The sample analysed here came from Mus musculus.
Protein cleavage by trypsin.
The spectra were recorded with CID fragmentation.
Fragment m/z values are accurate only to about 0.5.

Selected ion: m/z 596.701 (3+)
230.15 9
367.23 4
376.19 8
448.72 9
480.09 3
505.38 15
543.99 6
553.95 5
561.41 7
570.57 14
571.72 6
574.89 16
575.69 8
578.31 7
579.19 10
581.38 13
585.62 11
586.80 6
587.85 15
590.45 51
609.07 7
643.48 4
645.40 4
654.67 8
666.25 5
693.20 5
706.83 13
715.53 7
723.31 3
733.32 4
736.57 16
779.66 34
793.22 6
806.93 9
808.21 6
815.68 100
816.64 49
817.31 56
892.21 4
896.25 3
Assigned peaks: 376.19 -> y1 +K[TMT6plex]; 733.32 -> y2 +K[TMT6plex]; 367.23 -> y2++; 448.72 -> y3++ +Y; 505.38 -> y4++ +L; 590.45 -> y6++ +GI; 736.57 -> y8++ +YE; 480.09 -> b2 +[TMT6plex]-SY; 609.07 -> b3 +E; 666.25 -> b4 +G; 706.83 -> b8++; 715.53 -> y2-H2O; 581.38 -> a3 or y6-H2O++
Match: [TMT6plex]-SYEGILYK[TMT6plex]K[TMT6plex] - high
Modified residues: a TMT 6/10/11-plex tag on the N-terminus, a TMT 6/10/11-plex tag on K8 and a TMT 6/10/11-plex tag on K9 | Monoisotopic mass: 1787.0802 Da | Intensity explained: 27% | Backbone bonds with an ion: 8 of 8 | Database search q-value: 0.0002 | Source protein: Myotubularin-related protein 5 (Sbf1, Q6ZPE2) | Taxon: Mus musculus